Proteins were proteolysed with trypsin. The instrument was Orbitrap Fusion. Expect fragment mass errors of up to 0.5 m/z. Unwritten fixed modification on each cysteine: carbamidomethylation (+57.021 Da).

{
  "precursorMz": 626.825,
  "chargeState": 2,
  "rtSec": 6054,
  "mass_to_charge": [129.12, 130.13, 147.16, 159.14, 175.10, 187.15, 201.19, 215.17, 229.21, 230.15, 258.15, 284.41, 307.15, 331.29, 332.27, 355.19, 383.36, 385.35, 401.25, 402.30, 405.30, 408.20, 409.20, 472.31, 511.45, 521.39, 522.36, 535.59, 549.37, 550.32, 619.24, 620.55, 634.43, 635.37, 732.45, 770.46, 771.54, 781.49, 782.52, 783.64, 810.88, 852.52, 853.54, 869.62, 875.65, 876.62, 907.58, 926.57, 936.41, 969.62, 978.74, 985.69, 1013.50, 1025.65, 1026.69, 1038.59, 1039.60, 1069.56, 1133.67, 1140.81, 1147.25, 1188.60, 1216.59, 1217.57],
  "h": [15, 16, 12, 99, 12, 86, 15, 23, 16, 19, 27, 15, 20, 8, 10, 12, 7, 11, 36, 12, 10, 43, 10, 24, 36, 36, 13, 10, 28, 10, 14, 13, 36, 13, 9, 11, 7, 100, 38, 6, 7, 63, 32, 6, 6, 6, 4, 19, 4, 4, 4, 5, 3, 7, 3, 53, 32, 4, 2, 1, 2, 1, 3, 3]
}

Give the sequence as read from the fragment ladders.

The neutral mass calculated from the precursor m/z 626.825 and charge 2+ is 1251.635 Da.

Take water plus a proton (19.018) as the start and read the y series from the C-terminus:
y1 147.16: +128.14 = K/Q
y2 307.15: +159.99 = C(+57.02)
y3 408.20: +101.05 = T
y4 521.39: +113.19 = L/I
y5 634.43: +113.04 = L/I
y6 781.49: +147.06 = F
y7 852.52: +71.03 = A
y8 1038.59: +186.07 = W
Gap between the last y ion and the whole peptide (MH+): 214.05 = a gap that may be D + V, or L/I + T (this step gives no order)

In the b series, reading runs from the N-terminus and begins at a proton (1.007):
b2 215.17: +214.16 = a gap that may be D + V, or L/I + T (this step gives no order)
b3 401.25: +186.08 = W
b4 472.31: +71.06 = A
b5 619.24: +146.93 = F
b6 732.45: +113.21 = L/I

That gives {214.16}WAFLLTC(K/Q); these steps do not settle the rest. Any L could be I.

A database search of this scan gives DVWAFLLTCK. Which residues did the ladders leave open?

Gap 214.16 -> DV (214.095)
Total: 1251.632 Da calculated, 1251.635 Da from the precursor.

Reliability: very strong
Peak labels:
129.12 → y1-H2O
130.13 → y1-NH3
147.16 → y1
159.14 → immonium W
187.15 → a2
215.17 → b2
307.15 → y2
383.36 → b3-H2O
401.25 → b3
402.30 → b3 isotope
408.20 → y3
409.20 → y3 isotope
472.31 → b4
521.39 → y4
522.36 → y4 isotope
619.24 → b5
634.43 → y5
635.37 → y5 isotope
732.45 → b6
781.49 → y6
782.52 → y6 isotope
852.52 → y7
853.54 → y7 isotope
1038.59 → y8
1039.60 → y8 isotope